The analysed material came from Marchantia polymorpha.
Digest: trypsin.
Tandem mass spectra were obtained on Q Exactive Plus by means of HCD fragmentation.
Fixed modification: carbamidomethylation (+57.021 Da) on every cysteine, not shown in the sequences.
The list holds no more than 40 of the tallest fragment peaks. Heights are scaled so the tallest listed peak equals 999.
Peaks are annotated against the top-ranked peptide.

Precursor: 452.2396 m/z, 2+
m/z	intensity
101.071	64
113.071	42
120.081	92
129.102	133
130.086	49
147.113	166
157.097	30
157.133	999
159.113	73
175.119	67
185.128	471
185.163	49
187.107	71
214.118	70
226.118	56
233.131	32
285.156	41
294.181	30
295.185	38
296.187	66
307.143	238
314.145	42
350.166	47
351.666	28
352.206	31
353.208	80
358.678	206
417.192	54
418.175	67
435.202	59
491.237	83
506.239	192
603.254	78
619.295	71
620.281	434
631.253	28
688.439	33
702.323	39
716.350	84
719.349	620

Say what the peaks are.
m/z 147.11: y(1)
m/z 307.14: y(2)
m/z 435.20: y(3)
m/z 506.24: y(4)
m/z 620.28: y(5)
m/z 719.35: y(6)
m/z 185.13: b(2)
m/z 129.10: y(1)-H2O
m/z 130.09: y(1)-NH3
m/z 417.19: y(3)-H2O
m/z 418.18: y(3)-NH3
m/z 603.25: y(5)-NH3
m/z 702.32: y(6)-NH3
m/z 351.67: y(6)-NH3++
m/z 157.13: a(2)
m/z 214.12: VN internal
m/z 285.16: VNA internal
m/z 314.15: NAQ internal
m/z 101.07: immonium Q

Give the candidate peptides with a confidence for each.
AIVNAQCK, 99%

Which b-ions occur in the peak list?
b2.